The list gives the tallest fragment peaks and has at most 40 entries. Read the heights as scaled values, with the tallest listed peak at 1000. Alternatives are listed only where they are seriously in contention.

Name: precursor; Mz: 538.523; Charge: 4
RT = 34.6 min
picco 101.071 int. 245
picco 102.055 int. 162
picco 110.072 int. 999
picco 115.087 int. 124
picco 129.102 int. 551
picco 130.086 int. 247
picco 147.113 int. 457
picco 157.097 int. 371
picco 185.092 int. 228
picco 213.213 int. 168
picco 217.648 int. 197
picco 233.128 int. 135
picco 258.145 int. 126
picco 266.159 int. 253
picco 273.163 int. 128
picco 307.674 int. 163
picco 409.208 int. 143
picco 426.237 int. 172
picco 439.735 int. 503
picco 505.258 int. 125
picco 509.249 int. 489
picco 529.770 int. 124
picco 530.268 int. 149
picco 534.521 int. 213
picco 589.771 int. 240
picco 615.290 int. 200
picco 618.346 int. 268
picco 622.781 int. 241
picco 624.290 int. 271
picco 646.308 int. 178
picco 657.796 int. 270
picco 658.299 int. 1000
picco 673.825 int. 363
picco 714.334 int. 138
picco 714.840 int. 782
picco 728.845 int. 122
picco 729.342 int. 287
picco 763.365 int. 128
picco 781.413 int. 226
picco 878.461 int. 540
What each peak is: 147.113 [y1 +K]; 505.258 [y4 +TQE]; 618.346 [y5 +L]; 781.413 [y6 +Y]; 878.461 [y7 +P]; 439.735 [y7++]; 624.290 [y10++ +ECH]; 673.825 [y11++ +V]; 266.159 [b2 +HK]; 129.102 [y1-H2O]; 130.086 [y1-NH3]; 258.145 [y2-H2O]; 615.290 [y10-H2O++]; 728.845 [y12-H2O++]; 729.342 [y12-NH3++]; 273.163 [b5-H2O++]; 101.071 [Imm-Q]; 102.055 [Imm-E]; 110.072 [Imm-H]
Putative IDs:
- HKPVTNQVECHPYLTQEK	90%
Modified residues: none
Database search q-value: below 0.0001
Measured neutral mass: 2150.063 Da

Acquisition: The sample material stems from Mus musculus. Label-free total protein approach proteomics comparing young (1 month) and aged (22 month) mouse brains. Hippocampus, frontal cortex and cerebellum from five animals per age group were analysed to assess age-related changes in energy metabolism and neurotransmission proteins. Experimental condition: strain: C57BL/10J; extract: SDS lysate, MED FASP LysC and trypsin digest. Digestion of the proteins employed trypsin. The instrument in this experiment was Q Exactive HF; ions were fragmented by HCD.